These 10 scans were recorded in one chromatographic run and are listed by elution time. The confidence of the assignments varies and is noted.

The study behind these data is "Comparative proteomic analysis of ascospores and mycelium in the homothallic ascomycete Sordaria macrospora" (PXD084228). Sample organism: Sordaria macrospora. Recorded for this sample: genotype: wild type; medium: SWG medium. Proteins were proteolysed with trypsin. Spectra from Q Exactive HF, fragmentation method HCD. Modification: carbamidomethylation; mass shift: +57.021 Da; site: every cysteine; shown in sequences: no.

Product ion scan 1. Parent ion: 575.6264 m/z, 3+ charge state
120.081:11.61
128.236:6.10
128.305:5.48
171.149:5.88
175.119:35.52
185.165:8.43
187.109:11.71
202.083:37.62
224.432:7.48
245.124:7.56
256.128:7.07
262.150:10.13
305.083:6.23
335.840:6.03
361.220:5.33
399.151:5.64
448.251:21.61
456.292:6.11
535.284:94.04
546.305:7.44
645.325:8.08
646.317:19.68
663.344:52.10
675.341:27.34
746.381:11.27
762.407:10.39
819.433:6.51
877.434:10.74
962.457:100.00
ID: LRFEEATDVQSSVSR isolated at M+1
Confidence: near certain, 99%
Peak assignments: 120.08: Imm-F, 175.12: y1+, 187.11: internal SV, 245.12: y2-NH3+, 262.15: y2+, 361.22: y3+, 448.25: y4+, 535.28: y5+, 546.31: b4+, 645.33: y6-H2O+, 646.32: y6-NH3+, 663.34: y6+, 675.34: b5+, 746.38: b6+, 762.41: y7+, 877.43: y8+, 962.46: b8+

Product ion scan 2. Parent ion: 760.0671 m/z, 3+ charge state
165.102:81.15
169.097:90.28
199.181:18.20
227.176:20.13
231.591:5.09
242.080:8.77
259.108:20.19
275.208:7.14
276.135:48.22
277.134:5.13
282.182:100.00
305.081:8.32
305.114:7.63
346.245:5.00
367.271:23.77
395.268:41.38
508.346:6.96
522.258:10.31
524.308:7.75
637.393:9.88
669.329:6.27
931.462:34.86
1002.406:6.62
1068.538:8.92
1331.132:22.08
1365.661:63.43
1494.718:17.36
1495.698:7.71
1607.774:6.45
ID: FQPALIIEPAEHPETEEAKK isolated at M+1
Confidence: very likely, 90%
Peak assignments: 259.11: b2-NH3+, 275.21: y2+, 276.14: b2+, 282.18: internal PAL, 346.25: y3+, 395.27: internal PALI, 508.35: internal PALII, 637.39: internal PALIIE, 931.46: y8+, 1068.54: y9+, 1365.66: y12+, 1494.72: y13+, 1607.77: y14+

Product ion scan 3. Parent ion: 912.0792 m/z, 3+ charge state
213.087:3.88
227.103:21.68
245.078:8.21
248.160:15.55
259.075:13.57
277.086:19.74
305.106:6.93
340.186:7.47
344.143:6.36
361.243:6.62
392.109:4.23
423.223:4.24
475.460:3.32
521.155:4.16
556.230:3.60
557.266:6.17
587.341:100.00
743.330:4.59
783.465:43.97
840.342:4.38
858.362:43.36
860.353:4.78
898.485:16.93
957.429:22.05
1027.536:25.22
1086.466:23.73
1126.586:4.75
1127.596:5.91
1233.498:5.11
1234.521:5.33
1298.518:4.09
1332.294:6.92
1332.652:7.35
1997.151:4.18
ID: EREAAGEDVEM[Oxidation]EDEVEDPVPELTK isolated at M+2
Confidence: near certain, 99%
Peak assignments: 213.09: internal DP, 227.10: internal PE, 245.08: internal ED, 248.16: y2+, 259.08: internal EM[Oxidation]-H2O, 277.09: internal EM[Oxidation], 340.19: internal PEL, 344.14: internal EDV, 361.24: y3+, 392.11: internal M[Oxidation]ED, 423.22: internal PVPE, 521.16: internal EM[Oxidation]ED, 557.27: b5+, 587.34: y5+, 743.33: b7+, 783.47: y7+, 840.34: b8-H2O+, 858.36: b8+, 898.49: y8+, 957.43: b9+, 1027.54: y9+, 1086.47: b10+, 1126.59: y10+, 1127.60: y10+ isotope, 1233.50: b11+, 1234.52: b22-NH3++

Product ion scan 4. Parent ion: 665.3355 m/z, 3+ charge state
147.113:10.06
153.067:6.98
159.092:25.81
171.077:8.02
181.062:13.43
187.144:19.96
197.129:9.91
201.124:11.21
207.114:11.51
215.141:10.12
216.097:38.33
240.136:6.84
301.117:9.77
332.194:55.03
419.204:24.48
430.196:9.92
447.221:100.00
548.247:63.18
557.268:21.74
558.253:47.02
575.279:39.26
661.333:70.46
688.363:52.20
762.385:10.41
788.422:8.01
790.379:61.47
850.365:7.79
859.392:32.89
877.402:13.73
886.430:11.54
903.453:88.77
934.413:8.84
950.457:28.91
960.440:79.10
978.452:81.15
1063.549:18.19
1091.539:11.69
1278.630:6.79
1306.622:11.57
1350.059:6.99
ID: RFDELESTISQIQN[Deamidated]GQK
Confidence: near certain, 99%
Peak assignments: 147.11: y1+, 187.14: internal TI-CO, 197.13: internal TI-H2O, 201.12: internal IS, 215.14: internal TI, 216.10: internal SQ, 301.12: internal QN[Deamidated]G, 332.19: y3+, 419.20: b3+, 430.20: y4-NH3+, 447.22: y4+, 548.25: b4+, 558.25: y5-NH3+, 575.28: y5+, 661.33: b5+, 688.36: y6+, 790.38: b6+, 859.39: b7-H2O+, 877.40: b7+, 886.43: y8-NH3+, 903.45: y8+, 950.46: a8+, 960.44: b8-H2O+, 978.45: b8+, 1063.55: a9+, 1091.54: b9+, 1278.63: a11+, 1306.62: b11+

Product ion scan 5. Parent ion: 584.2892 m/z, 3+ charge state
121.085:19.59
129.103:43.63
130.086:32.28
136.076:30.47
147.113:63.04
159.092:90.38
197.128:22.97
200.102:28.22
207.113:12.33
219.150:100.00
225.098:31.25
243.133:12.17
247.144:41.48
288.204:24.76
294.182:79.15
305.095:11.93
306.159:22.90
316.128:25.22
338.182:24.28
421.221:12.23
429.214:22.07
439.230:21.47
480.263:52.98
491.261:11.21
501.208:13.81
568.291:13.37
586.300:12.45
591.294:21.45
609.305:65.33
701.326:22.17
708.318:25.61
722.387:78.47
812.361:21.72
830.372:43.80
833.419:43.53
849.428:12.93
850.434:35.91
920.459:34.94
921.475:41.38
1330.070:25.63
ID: LSHTFN[Deamidated]EAQIEWFK
Confidence: near certain, 99%
Peak assignments: 129.10: y1-H2O+, 130.09: y1-NH3+, 147.11: y1+, 159.09: Imm-W, 200.10: internal AQ, 225.10: internal SH, 243.13: internal IE, 294.18: y2+, 316.13: internal EW, 338.18: b3+, 421.22: b4-H2O+, 429.21: internal IEW, 439.23: b4+, 480.26: y3+, 501.21: internal HTFN[Deamidated], 568.29: b5-H2O+, 586.30: b5+, 591.29: y4-H2O+, 609.31: y4+, 701.33: b6+, 722.39: y5+, 812.36: b7-H2O+, 830.37: b7+, 833.42: y6-NH3+, 921.48: y7+

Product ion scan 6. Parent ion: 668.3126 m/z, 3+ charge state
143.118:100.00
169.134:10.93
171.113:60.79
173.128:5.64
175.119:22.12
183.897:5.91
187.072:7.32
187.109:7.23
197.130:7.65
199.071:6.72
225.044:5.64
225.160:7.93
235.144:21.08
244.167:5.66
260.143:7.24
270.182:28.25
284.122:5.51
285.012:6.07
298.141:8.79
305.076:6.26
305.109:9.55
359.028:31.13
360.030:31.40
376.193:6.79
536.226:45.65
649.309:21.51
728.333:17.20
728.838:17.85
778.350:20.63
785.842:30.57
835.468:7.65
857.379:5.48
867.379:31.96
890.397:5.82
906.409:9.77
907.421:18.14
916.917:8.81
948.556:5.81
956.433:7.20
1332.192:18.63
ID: GLVYDAQNTLQEICGSGR with a sodium ion in place of a proton (+21.982 Da) (unlocalised)
Confidence: very likely, 90%
Peak assignments: 143.12: a2+, 171.11: b2+, 175.12: y1+, 270.18: b3+, 376.19: y4+, 536.23: y5+, 649.31: y6+, 778.35: y7+, 785.84: y14++, 867.38: y15++, 906.41: y8+, 916.92: y16++

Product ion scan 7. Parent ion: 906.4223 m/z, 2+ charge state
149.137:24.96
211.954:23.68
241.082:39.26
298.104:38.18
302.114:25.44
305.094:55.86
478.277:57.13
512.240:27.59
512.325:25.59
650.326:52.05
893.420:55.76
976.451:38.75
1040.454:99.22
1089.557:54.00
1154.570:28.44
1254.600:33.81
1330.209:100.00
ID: EGEEITIM[Oxidation]GWGN[Deamidated]GFVR
Confidence: very likely, 90%
Peak assignments: 298.10: b3-H2O+, 478.28: y4+, 650.33: y6+, 893.42: y8+, 1040.45: y9+, 1254.60: y11+

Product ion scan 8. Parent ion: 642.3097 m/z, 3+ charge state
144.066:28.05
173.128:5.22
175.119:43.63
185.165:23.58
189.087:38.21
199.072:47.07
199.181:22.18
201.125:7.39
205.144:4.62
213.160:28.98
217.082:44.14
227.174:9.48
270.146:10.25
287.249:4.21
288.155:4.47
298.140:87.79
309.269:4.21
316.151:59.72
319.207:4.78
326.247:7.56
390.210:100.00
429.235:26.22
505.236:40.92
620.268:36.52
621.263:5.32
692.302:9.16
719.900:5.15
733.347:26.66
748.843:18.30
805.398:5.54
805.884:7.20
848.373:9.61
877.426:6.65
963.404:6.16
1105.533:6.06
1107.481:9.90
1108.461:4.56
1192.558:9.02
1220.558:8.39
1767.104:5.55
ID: DTVLIVLADDDLDDGSAR with a sodium ion in place of a proton (+21.982 Da) (unlocalised)
Confidence: very likely, 90%
Peak assignments: 173.13: internal TV-CO, 175.12: y1+, 185.17: internal VL-CO, 189.09: a2+, 199.07: b2-H2O+, 199.18: internal LI-CO, 201.13: internal TV, 213.16: internal VL, 217.08: b2+, 227.17: internal LI, 288.16: a3+, 298.14: b3-H2O+, 316.15: b3+, 390.21: y4+, 429.24: b4+, 505.24: y5+, 620.27: y6+, 692.30: y13++, 733.35: y7+, 748.84: y14++, 848.37: y8+, 963.40: y9+, 1192.56: b11+

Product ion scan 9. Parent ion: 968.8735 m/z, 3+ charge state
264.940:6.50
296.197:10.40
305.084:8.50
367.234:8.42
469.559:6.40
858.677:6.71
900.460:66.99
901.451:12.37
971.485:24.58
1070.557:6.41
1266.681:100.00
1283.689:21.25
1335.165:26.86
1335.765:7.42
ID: LTAGVDVSALLDAGVAALPVVAPQQSQQGK isolated at M+1
Confidence: toss-up, 60%
Peak assignments: 296.20: internal PVV, 367.23: internal PVVA, 900.46: y8+, 971.49: y9+, 1070.56: y10+, 1266.68: y12+, 1283.69: b14+

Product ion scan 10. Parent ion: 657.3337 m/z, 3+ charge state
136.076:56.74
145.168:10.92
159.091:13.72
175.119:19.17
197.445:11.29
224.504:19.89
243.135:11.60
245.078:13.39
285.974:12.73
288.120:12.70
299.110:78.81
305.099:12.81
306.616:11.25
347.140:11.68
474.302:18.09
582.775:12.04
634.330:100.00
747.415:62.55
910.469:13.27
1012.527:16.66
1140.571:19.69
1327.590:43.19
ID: ATDELWLETYLCSVLR isolated at M+1
Confidence: very likely, 90%
Peak assignments: 136.08: Imm-Y, 159.09: Imm-W, 175.12: y1+, 243.14: internal EL, 245.08: internal DE, 288.12: b3+, 347.14: internal CSV, 474.30: y4+, 634.33: y5+, 747.42: y6+, 910.47: y7+, 1140.57: y9+